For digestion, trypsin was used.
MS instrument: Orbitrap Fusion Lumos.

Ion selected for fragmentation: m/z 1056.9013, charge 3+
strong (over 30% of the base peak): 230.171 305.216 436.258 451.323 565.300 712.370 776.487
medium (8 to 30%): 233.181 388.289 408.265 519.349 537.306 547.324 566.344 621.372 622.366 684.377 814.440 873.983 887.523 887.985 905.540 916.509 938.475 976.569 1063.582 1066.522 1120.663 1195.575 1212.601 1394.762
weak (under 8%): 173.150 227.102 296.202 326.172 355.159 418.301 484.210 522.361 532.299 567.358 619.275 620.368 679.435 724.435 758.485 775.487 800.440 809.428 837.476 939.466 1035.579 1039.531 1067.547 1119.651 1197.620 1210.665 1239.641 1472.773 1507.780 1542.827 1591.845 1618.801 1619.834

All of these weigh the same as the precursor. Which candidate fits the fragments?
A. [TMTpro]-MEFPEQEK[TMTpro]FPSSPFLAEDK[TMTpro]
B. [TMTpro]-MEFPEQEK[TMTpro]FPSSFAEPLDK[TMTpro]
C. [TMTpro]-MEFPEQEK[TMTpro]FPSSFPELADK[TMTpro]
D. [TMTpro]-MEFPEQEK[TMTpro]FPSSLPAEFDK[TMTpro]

Final answer: B, [TMTpro]-MEFPEQEK[TMTpro]FPSSFAEPLDK[TMTpro].

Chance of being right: 99%
Peak annotations: 451.323 = y1 | 566.344 = y2 | 679.435 = y3 | 776.487 = y4 | 905.540 = y5 | 976.569 = y6 | 1210.665 = y8 | 1394.762 = y10 | 436.258 = b1 | 565.300 = b2 | 712.370 = b3 | 809.428 = b4 | 938.475 = b5 | 1066.522 = b6 | 1195.575 = b7 | 814.440 = b8^2 | 887.985 = b9^2 | 758.485 = y4-H2O | 887.523 = y5-H2O | 408.265 = a1 | 537.306 = a2 | 684.377 = a3 | 227.102 = int(PE) | 326.172 = int(PLD) | 484.210 = int(PEQE) | 619.275 = int(PSSFAE) | 916.509 = int(PEQEK[TMTpro]) | 1063.582 = int(PEQEK[TMTpro]F) | 305.216 = tag ion